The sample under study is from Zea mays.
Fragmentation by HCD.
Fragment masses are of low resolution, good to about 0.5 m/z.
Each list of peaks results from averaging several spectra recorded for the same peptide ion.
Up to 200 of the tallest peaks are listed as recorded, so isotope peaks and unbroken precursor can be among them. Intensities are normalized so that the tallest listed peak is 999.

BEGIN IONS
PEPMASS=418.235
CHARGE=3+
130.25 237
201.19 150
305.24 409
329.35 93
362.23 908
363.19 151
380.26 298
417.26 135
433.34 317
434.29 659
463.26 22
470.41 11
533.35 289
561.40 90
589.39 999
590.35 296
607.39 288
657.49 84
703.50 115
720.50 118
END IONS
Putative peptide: ELHVQLVEASK
Confidence: almost certain, 99%
Mods: none; Elemental formula: C55H93N15O18; Theoretical neutral mass: 1251.6823 Da; Intensity explained: 78%; Bonds covered: 5 of 10; Order not shown by the fragments: E1-H3, V4-Q5, A9-K11
Assigned peaks: 305.24 = y3 | 434.29 = y4 | 533.35 = y5 | 380.26 = b3 | 607.39 = b5 | 720.50 = b6 | 362.23 = b3-H2O | 589.39 = b5-H2O | 363.19 = b3-H2O 13C | 590.35 = b5-H2O 13C